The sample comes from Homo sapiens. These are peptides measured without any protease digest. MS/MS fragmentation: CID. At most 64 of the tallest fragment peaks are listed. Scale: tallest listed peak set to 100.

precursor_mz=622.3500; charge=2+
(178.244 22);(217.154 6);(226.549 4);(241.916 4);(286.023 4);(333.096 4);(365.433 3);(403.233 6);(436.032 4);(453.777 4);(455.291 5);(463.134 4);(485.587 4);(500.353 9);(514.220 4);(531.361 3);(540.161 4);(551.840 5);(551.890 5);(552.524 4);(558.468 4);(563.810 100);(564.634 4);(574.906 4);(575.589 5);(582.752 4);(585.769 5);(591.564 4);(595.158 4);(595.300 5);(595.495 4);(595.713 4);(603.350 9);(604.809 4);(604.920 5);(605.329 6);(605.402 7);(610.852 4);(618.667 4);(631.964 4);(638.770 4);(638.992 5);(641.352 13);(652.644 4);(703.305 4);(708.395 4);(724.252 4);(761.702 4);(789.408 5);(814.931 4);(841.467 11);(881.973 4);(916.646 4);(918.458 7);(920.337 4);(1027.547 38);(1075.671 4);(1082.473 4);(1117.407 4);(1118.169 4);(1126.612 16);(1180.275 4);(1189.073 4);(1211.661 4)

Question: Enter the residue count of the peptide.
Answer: The peptide is 11 residues long.

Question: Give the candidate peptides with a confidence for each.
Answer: ILVEADSLWVV
Match confidence: 0.99

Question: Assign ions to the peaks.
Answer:
- y_2, 217.154
- y_3, 403.233
- b_4, 455.291
- y_5, 603.350
- b_6, 641.352
- y_7, 789.408
- b_8, 841.467
- y_8, 918.458
- b_9, 1027.547
- b_10, 1126.612